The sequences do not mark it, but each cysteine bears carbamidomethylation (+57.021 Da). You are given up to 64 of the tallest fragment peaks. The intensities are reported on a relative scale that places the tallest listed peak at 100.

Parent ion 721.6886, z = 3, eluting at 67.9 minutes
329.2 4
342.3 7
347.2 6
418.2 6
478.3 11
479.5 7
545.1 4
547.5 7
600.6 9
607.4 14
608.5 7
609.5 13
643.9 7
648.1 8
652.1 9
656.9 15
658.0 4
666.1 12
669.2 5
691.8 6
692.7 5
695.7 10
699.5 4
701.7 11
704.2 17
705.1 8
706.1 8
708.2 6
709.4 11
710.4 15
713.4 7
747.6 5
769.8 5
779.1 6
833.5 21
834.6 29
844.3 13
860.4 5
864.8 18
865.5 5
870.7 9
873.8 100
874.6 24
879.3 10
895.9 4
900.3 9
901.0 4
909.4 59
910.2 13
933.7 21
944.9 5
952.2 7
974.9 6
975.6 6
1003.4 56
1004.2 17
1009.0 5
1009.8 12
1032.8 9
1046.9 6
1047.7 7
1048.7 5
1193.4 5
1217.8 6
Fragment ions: 329.2 (b(4)-H2O); 347.2 (b(4)); 418.2 (b(5)); 478.3 (y(4)); 600.6 (b(12)-H2O^2 or y(16)-H2O^3); 607.4 (y(5)); 608.5 (y(5) 13C); 609.5 (b(12)^2); 656.9 (b(13)-H2O^2); 666.1 (b(13)^2); 779.1 (b(15)^2); 833.5 (y(7)); 834.6 (b(16)-H2O^2); 873.8 (y(15)^2); 879.3 (b(17)^2); 900.3 (y(16)-H2O^2); 909.4 (y(16)^2); 1003.4 (y(18)^2); 1009.0 (b(19)^2); 1047.7 (y(9)); 1048.7 (y(9) 13C); 1217.8 (b(12))
Candidate sequences: {"ASGMAPSEHTFTILLEAMEK": "99%"}
Mods: none | Formula: C94H151N23O31S2 | Calculated monoisotopic mass: 2162.0388 Da | Explained intensity: 53% | Bond coverage: 10 of 19 | From protein: Kinetoplast ribosomal PPR-repeat containing protein 3 (Tb04.3I12.210, Q583F7) | Residues: 419-438 | Observed mass: 2162.044 Da | Stretches of unproven order: A1-S2, G3-M4, P6-F11, M18-E19

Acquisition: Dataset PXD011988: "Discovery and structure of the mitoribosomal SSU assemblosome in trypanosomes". Origin (species): Trypanosoma brucei brucei TREU927. The sample: strain: TREU927; material: affinity-purified mitoribosomal small subunit assembly intermediate. Digested with trypsin. Which instrument? LTQ Orbitrap Elite. Fragment masses are of low resolution, good to about 0.5 m/z.